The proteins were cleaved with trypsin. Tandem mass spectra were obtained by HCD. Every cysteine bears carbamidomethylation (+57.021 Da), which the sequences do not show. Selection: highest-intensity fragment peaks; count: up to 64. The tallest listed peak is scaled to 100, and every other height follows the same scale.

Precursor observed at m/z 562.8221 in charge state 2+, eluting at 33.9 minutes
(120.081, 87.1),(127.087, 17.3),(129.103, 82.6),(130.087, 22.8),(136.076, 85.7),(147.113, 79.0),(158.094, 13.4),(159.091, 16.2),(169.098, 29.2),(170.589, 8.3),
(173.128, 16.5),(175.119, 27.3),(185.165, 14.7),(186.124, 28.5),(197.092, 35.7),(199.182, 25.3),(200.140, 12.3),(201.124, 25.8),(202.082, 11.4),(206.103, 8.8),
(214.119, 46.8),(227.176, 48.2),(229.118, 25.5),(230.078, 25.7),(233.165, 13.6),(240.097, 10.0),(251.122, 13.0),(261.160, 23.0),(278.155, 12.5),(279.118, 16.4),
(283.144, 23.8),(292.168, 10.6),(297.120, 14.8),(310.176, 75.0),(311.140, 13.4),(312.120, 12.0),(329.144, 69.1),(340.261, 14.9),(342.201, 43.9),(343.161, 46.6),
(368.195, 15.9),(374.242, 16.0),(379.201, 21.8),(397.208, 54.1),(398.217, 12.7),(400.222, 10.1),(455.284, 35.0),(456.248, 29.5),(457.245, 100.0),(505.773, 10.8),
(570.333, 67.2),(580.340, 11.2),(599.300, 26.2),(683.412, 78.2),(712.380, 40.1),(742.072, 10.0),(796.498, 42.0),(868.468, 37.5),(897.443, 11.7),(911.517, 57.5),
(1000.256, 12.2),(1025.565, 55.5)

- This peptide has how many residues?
  Residue count: 9.

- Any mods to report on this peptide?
  No, none to report.

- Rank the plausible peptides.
  VNDIIIFYK
Match probability: 0.99
Alternative assignments: none found

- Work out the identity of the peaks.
  - 147.113: y1
- 310.176: y2
- 457.245: y3
- 570.333: y4
- 683.412: y5
- 796.498: y6
- 911.517: y7
- 1025.565: y8
- 214.119: b2
- 329.144: b3
- 129.103: y1-H2O
- 130.087: y1-NH3
- 292.168: y2-H2O
- 197.092: b2-NH3
- 312.120: b3-NH3
- 186.124: a2
- 199.182: internal-II-CO
- 201.124: internal-DI-CO
- 202.082: internal-ND-CO
- 227.176: internal-II
- 229.118: internal-DI
- 230.078: internal-ND
- 233.165: internal-IF-CO
- 261.160: internal-IF
- 283.144: internal-FY-CO
- 311.140: internal-FY
- 340.261: internal-III
- 342.201: internal-DII
- 343.161: internal-NDI
- 374.242: internal-IIF
- 455.284: internal-DIII
- 456.248: internal-NDII
- 120.081: immonium F
- 136.076: immonium Y

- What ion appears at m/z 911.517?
  The ion y7 gives the peak at m/z 911.517; it corresponds to the last 7 residues (DIIIFYK), charge 1+.